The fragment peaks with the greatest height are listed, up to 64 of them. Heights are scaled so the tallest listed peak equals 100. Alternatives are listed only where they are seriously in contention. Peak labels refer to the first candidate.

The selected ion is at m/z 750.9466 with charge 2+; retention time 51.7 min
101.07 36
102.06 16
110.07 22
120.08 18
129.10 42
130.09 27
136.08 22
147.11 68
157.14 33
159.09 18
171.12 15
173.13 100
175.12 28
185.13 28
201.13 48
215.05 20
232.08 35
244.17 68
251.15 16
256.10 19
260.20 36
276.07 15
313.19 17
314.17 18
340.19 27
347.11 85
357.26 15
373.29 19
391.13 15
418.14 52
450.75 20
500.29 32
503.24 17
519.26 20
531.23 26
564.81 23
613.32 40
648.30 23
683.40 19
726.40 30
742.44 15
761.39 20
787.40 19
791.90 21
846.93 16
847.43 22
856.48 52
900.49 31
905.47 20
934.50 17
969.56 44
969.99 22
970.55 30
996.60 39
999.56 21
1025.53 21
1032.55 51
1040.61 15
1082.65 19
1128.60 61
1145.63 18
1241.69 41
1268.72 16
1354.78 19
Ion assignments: 102.06 (immonium E) | 129.10 (y1-H2O) | 130.09 (y1-NH3) | 147.11 (y1) | 260.20 (y2) | 373.29 (y3) | 450.75 (b8++) | 500.29 (b4) | 564.81 (b10++) | 742.44 (precursor-NH3++) | 787.40 (b7) | 900.49 (b8) | 999.56 (b9) | 1128.60 (b10) | 1241.69 (b11) | 1354.78 (b12)
Putative peptide: RIETTGELVELIK (high)
PTMs: none | Observed mass: 1499.879 Da | Order not fixed by the main ion series: R1-T4, T5-E7
Likely also present: AC(cam)DALITNFHLPK/2 at m/z 750.40, with 232.08 (b2) | 244.17 (y2) | 347.11 (b3) | 357.26 (y3) | 418.14 (b4) | 531.23 (b5) | 856.48 (y7) | 969.56 (y8) | 1082.65 (y9) | 1268.72 (y11)

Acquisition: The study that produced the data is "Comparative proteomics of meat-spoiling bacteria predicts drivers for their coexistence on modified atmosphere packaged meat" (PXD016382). Experimental condition: material: bacterial cells; medium: meat simulation medium; time: exponential growth phase. Cleaved with trypsin. Fragment spectra were generated by HCD and measured on Q Exactive HF-X.